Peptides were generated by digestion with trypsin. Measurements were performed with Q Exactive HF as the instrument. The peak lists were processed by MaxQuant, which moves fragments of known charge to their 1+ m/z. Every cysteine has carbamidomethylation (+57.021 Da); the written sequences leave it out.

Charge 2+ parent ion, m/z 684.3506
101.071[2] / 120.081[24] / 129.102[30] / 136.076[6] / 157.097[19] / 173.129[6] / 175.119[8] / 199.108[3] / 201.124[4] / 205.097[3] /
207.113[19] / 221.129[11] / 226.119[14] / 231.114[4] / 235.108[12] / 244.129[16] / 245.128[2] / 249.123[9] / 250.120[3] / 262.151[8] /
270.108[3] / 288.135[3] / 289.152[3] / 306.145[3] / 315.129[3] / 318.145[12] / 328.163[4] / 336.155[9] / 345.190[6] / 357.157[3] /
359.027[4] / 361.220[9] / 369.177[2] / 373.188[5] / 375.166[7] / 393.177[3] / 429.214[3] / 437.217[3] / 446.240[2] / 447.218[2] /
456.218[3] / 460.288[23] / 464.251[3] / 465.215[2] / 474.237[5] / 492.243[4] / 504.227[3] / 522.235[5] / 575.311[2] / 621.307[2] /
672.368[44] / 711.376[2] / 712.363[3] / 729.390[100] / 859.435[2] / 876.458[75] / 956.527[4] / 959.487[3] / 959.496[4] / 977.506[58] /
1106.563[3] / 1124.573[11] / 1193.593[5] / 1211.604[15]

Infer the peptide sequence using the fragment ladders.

A precursor at m/z 684.3506 with charge 2+ means a neutral mass of 1366.687 Da.

y series, reading in from the C-terminus, initial value water plus a proton (19.018):
y1 175.119: +156.101 = R
y2 262.151: +87.032 = S
y3 361.220: +99.069 = V
y4 460.288: +99.068 = V
y5 575.311: +115.023 = D
y6 672.368: +97.057 = P
y7 729.390: +57.022 = G
y8 876.458: +147.068 = F
y9 977.506: +101.048 = T
y10 1124.573: +147.067 = F
y11 1211.604: +87.031 = S
From the end of the y ladder to the whole peptide (MH+): 156.09 = perhaps R, or G + V (order unknown)

Stepping through the b ions from the N-terminus, beginning from a proton (1.007):
b ion 157.097: +156.090 = perhaps R, or G + V (order unknown)
b ion 244.129: +87.032 = S
b ion 492.243: +248.114 = perhaps F + T (order unknown)
b ion 1193.593: +701.350 = an unread stretch
Last b ion to MH+ minus water: 156.09 = R

Putting the steps together: (156.090 Da)SFTFGPDVVSR. This is not a full sequence.

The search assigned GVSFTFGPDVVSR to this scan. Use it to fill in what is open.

Gap 156.090 -> GV (156.090)
Total: 1366.688 Da calculated, 1366.687 Da from the precursor.

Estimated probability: 99%
What each peak is:
120.081	imm. F
129.102	a2
157.097	b2
175.119	y1
205.097	int FG
207.113	int SF-CO
221.129	int FT-CO
226.119	b3-H2O
231.114	int FT-H2O
235.108	int SF
244.129	b3
249.123	int FT
262.151	y2
270.108	int GPD
288.135	int TFG-H2O
306.145	int TFG
318.145	int SFT-H2O
336.155	int SFT
361.220	y3
369.177	int GPDV
373.188	b4-H2O
460.288	y4
464.251	a5
474.237	b5-H2O
492.243	b5
575.311	y5
621.307	b6-H2O
672.368	y6
711.376	y7-H2O
712.363	y7-NH3
729.390	y7
859.435	y8-NH3
876.458	y8
959.496	y9-H2O
977.506	y9
1124.573	y10
1193.593	b12
1211.604	y11